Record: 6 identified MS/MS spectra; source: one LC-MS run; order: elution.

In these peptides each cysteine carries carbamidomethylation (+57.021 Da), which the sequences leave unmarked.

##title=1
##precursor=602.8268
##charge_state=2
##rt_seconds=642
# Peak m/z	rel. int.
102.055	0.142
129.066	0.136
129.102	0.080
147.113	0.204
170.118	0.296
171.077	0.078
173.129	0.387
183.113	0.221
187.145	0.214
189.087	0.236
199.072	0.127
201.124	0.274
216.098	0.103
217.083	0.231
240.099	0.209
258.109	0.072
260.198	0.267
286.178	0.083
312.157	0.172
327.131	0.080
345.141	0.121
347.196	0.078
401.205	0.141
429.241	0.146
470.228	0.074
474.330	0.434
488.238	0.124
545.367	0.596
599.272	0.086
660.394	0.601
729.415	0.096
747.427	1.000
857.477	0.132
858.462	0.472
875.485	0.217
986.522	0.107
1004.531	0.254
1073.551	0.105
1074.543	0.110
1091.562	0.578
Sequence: ISEQSDAK(hib)LK, 90%
Formula: C51H89N13O20
Bond coverage: 9 of 9
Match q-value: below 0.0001
Species: Mus musculus
Assigned peaks:
102.055 → immonium E
129.102 → y1-H2O
147.113 → y1
173.129 → a2
183.113 → b2-H2O
189.087 → SE-CO internal
199.072 → SE-H2O internal
201.124 → b2
216.098 → QS internal
217.083 → SE internal
240.099 → EQ-H2O internal
258.109 → EQ internal
260.198 → y2
286.178 → AK(hib) internal
312.157 → b3-H2O
327.131 → SEQ-H2O internal
345.141 → SEQ internal
401.205 → DAK(hib) internal
429.241 → y7-H2O++
474.330 → y3
488.238 → SDAK(hib) internal
545.367 → y4
660.394 → y5
729.415 → y6-H2O
747.427 → y6
857.477 → y7-H2O
858.462 → y7-NH3
875.485 → y7
986.522 → y8-H2O
1004.531 → y8
1073.551 → y9-H2O
1074.543 → y9-NH3
1091.562 → y9

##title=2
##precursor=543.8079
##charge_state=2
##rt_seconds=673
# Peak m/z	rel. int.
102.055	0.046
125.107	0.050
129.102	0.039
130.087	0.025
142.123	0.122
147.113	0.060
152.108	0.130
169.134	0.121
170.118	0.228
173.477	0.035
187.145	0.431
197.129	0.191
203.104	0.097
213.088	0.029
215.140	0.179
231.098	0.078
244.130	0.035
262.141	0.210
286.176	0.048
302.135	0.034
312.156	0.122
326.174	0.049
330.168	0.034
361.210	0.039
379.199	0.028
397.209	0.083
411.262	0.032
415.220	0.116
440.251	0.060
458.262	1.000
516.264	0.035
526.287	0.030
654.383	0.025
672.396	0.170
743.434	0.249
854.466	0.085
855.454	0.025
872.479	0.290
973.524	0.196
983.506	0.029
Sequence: LTEAK(hib)PVDK, 90%
Formula: C48H83N11O17
Bond coverage: 8 of 8
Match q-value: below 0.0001
Species: Mus musculus
Assigned peaks:
102.055 → immonium E
129.102 → y1-H2O
130.087 → y1-NH3
147.113 → y1
187.145 → a2
197.129 → b2-H2O
203.104 → TE-CO internal
213.088 → TE-H2O internal
215.140 → b2
231.098 → TE internal
244.130 → y2-H2O
262.141 → y2
286.176 → AK(hib) internal
302.135 → TEA internal
312.156 → PVD internal
326.174 → b3-H2O
361.210 → y3
397.209 → b4-H2O
411.262 → K(hib)PV internal
415.220 → b4
440.251 → y4-H2O
458.262 → y4
526.287 → K(hib)PVD internal
654.383 → y5-H2O
672.396 → y5
743.434 → y6
854.466 → y7-H2O
855.454 → y7-NH3
872.479 → y7
973.524 → y8

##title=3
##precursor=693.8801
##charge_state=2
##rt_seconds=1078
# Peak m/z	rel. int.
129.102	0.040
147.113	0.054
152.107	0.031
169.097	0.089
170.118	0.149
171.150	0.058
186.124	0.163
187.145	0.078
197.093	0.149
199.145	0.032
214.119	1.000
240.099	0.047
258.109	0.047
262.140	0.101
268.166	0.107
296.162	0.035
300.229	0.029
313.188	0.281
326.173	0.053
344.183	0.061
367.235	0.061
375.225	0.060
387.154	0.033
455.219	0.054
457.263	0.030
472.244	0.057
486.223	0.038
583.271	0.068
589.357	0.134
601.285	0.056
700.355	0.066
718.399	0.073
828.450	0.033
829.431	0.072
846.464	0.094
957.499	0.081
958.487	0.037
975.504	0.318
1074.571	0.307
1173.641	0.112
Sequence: VNVVEQEK(hib)IDK, 90%
Formula: C60H103N15O22
Bond coverage: 9 of 10
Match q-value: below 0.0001
Assigned peaks:
129.102 → y1-H2O
147.113 → y1
171.150 → VV-CO internal
186.124 → a2
197.093 → b2-NH3
199.145 → VV internal
214.119 → b2
240.099 → EQ-H2O internal
258.109 → EQ internal
262.140 → y2
296.162 → b3-NH3
313.188 → b3
326.173 → EK(hib)-H2O internal
344.183 → EK(hib) internal
375.225 → y3
387.154 → EQE internal
472.244 → QEK(hib) internal
486.223 → VEQE internal
589.357 → y4
601.285 → EQEK(hib) internal
718.399 → y5
828.450 → y6-H2O
829.431 → y6-NH3
846.464 → y6
957.499 → y7-H2O
975.504 → y7
1074.571 → y8
1173.641 → y9

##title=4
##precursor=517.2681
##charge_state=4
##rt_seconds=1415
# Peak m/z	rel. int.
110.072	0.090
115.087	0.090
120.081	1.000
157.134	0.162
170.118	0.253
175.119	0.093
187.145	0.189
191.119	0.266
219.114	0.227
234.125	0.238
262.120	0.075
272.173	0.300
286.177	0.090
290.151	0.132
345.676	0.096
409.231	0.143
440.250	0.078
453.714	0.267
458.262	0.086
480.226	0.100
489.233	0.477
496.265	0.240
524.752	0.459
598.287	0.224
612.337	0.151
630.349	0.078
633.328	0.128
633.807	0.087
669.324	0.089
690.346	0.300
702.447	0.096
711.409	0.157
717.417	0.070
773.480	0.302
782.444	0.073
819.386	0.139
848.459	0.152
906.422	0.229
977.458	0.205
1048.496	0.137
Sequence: ATAK(hib)ATVAAFAASEGHSHPR, 90%
Formula: C89H140N28O29
Bond coverage: 15 of 19
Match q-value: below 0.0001
Assigned peaks:
110.072 → immonium H
120.081 → immonium F
175.119 → y1
191.119 → AF-CO internal
219.114 → AF internal
272.173 → y2
286.177 → AK(hib) internal
290.151 → AAF internal
345.676 → y6++
409.231 → y3
440.250 → b4-H2O
453.714 → y8++
458.262 → b4
480.226 → y9-H2O++
489.233 → y9++
496.265 → y4
524.752 → y10++
598.287 → y11++
612.337 → b6-H2O
630.349 → b6
633.328 → y5
633.807 → y12++
669.324 → y13++
690.346 → y6
711.409 → b7-H2O
782.444 → b8-H2O
819.386 → y7
906.422 → y8
977.458 → y9
1048.496 → y10

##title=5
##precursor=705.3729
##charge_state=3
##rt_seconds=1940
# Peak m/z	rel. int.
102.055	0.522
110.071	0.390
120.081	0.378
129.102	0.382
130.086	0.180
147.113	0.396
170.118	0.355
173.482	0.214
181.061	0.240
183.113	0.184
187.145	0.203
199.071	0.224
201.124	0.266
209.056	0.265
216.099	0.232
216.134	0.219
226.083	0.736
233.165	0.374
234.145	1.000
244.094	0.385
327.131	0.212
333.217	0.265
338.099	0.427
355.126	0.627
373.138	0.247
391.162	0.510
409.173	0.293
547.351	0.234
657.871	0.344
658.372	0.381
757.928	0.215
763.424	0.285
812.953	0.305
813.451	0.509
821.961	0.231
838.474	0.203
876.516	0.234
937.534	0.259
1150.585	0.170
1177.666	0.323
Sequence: ENEVQSLHSK(hib)LTDTLVSK, 85%; or something unlisted, 15%
Formula: C90H152N24O34
Bond coverage: 12 of 17
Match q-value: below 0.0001
Species: Mus musculus
Assigned peaks:
102.055 → a1
110.071 → immonium H
129.102 → y1-H2O
130.086 → y1-NH3
147.113 → y1
183.113 → SL-H2O internal
201.124 → SL internal
216.099 → a2
216.134 → y2-H2O
226.083 → b2-H2O
234.145 → y2
244.094 → b2
333.217 → y3
355.126 → b3-H2O
373.138 → b3
547.351 → y5
657.871 → y11++
658.372 → y11++ M+1
757.928 → y13++
763.424 → y7
812.953 → y14-H2O++
813.451 → y14-NH3++
821.961 → y14++
876.516 → y8
1177.666 → y10

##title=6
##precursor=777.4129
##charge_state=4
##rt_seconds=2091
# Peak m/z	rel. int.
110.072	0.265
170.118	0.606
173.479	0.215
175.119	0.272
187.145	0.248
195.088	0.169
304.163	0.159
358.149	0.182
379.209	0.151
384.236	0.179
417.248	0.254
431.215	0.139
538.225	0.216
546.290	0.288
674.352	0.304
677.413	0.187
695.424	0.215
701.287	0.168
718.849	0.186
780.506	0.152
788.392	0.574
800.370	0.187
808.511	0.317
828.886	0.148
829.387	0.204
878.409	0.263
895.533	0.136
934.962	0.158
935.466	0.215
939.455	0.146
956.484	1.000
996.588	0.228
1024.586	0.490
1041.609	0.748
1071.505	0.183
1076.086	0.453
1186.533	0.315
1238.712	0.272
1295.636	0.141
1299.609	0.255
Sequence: LNRPLTLSEK(hib)IVYGHLDDPANQEIER, 90%
Formula: C136H220N38O45
Bond coverage: 19 of 25
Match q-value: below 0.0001
Species: Mus musculus
Assigned peaks:
110.072 → immonium H
175.119 → y1
195.088 → GH internal
304.163 → y2
384.236 → b3
417.248 → y3
431.215 → SEK(hib) internal
546.290 → y4
674.352 → y5
677.413 → b6-H2O
695.424 → b6
718.849 → y12++
780.506 → a7
788.392 → y6
808.511 → b7
828.886 → y14++
829.387 → y14++ M+1
878.409 → y15++
895.533 → b8
934.962 → y16++
935.466 → y16++ M+1
939.455 → y8-NH3
956.484 → y8
996.588 → a9
1024.586 → b9
1071.505 → y9
1076.086 → b18++
1186.533 → y10
1238.712 → b10
1299.609 → y11

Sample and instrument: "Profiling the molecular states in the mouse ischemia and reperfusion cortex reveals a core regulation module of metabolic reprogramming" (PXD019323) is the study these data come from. The sample was sourced from Mus musculus. The study examines how lactate accumulating during the ischemia stage of ischemic stroke affects brain injury through protein lysine lactylation. Label-free proteome and lactylproteome profiling compared mouse ischemic cortex from sham mice, mice after 6 h ischemia, and mice after 1.5 h ischemia plus 24 h reperfusion, with three replicates per group. The enzyme used for digestion was trypsin. Recorded with HCD fragmentation (instrument: Q Exactive Plus).